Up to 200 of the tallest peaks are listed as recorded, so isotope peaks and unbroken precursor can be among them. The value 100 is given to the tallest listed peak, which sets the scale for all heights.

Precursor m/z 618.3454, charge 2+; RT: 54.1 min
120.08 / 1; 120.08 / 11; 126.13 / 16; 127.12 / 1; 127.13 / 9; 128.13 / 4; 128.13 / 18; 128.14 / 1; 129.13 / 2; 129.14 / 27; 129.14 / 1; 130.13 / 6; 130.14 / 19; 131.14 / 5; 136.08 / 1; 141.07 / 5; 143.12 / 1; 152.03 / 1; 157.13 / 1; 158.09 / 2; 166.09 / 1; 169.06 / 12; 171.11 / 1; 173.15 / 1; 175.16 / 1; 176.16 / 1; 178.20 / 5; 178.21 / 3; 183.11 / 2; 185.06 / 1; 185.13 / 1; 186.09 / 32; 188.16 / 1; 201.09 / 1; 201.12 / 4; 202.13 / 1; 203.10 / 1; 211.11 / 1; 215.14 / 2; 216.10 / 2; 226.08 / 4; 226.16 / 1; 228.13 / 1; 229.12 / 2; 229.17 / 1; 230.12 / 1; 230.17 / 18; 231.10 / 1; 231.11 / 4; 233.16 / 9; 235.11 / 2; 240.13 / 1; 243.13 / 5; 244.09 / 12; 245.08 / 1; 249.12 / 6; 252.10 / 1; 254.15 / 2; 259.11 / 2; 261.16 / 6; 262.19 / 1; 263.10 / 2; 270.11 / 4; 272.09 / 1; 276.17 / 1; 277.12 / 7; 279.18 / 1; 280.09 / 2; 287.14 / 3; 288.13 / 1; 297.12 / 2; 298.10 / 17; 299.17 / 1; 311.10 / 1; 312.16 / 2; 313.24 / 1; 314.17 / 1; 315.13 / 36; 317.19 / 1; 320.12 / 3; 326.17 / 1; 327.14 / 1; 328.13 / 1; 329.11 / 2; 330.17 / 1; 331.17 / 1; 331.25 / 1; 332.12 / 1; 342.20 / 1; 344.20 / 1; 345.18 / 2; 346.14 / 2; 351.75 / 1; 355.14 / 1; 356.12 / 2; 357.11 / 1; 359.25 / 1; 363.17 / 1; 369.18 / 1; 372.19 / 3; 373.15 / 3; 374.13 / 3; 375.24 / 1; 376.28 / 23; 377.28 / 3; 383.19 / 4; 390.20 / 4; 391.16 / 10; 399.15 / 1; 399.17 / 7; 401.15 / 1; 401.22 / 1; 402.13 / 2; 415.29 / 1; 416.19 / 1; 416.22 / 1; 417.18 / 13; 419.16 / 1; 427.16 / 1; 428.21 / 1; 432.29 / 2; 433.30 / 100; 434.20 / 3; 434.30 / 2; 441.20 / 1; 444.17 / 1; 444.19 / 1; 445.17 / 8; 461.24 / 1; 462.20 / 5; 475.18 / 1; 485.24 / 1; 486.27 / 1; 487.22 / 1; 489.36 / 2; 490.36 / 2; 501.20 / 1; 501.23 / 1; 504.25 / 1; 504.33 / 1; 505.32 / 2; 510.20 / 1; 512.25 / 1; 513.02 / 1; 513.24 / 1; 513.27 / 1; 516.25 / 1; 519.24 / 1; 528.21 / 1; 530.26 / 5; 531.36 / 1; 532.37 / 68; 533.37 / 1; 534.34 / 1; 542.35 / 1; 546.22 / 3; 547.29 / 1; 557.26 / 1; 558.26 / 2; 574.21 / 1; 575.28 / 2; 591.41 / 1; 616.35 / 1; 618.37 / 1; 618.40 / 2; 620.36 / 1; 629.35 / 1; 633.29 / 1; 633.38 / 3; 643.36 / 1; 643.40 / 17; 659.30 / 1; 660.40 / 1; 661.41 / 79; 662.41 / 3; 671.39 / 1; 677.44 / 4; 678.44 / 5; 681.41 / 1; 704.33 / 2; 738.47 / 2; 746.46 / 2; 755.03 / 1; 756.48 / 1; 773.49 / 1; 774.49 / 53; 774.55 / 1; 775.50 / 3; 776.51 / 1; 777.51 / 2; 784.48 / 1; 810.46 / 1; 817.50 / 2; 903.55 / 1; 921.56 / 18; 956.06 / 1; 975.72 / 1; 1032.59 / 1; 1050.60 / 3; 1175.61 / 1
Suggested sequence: ANEFLEVGK[TMT6plex] - 99%
Molecular formula: C53[13C]4H91N12[15N]O17 | Theoretical neutral mass: 1234.6760 Da | Precursor mass error: +0.2 ppm | Backbone bonds with an ion: 7 of 8 | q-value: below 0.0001 | Precursor neutral mass: 1234.676 Da | Order taken from the database: A1-N2
Explained peaks:
- F immonium, 120.08
- reporter ion, 126.13
- reporter ion, 127.12
- reporter ion, 127.13
- reporter ion, 128.13
- reporter ion, 128.13
- reporter ion, 128.14
- reporter ion, 129.13
- reporter ion, 129.14
- reporter ion, 129.14
- reporter ion, 130.13
- reporter ion, 130.14
- reporter ion, 131.14
- a2, 158.09
- b2-NH3, 169.06
- b2, 186.09
- int(EV-CO), 201.12
- int(EV-CO) isotope, 202.13
- int(EV-H2O), 211.11
- int(LE-CO), 215.14
- int(NE-CO), 216.10
- int(NE-H2O), 226.08
- int(EV), 229.12
- int(EV) isotope, 230.12
- whole tag, 230.17
- int(FL-CO), 233.16
- int(LE), 243.13
- int(NE), 244.09
- int(EF-CO), 249.12
- int(EF-H2O), 259.11
- int(FL), 261.16
- int(EF), 277.12
- a3, 287.14
- b3-H2O, 297.12
- b3-NH3, 298.10
- b3, 315.13
- int(LEV), 342.20
- y1-NH3, 359.25
- int(EFL-H2O), 372.19
- int(NEF-H2O), 373.15
- y1, 376.28
- y1 isotope, 377.28
- int(EFL), 390.20
- int(NEF), 391.16
- y2-H2O, 415.29
- y2, 433.30
- a4, 434.20
- y2 isotope, 434.30
- b4-H2O, 444.19
- b4-NH3, 445.17
- b4, 462.20
- int(NEFL), 504.25
- int(EFLE), 519.24
- y3, 532.37
- y3 isotope, 533.37
- a5, 547.29
- b5-NH3, 558.26
- b5, 575.28
- y4-H2O, 643.40
- y4, 661.41
- y4 isotope, 662.41
- b6, 704.33
- y5-H2O, 756.48
- y5, 774.49
- y5 isotope, 775.50
- y6-H2O, 903.55
- y6, 921.56
- y7-H2O, 1032.59
- y7, 1050.60

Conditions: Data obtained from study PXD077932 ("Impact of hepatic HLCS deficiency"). The sample derives from Mus musculus. Conditions of this sample: run type: fraction series; material: liver; genotype: Hlcs floxed; time: 24 h fasted; tmt mix: eGFP-injected control and iCre-injected Hlcs liver knockout; fraction: 20. Proteins were cut into peptides with trypsin. The instrument in this experiment was Orbitrap Fusion Lumos; ions were fragmented by HCD.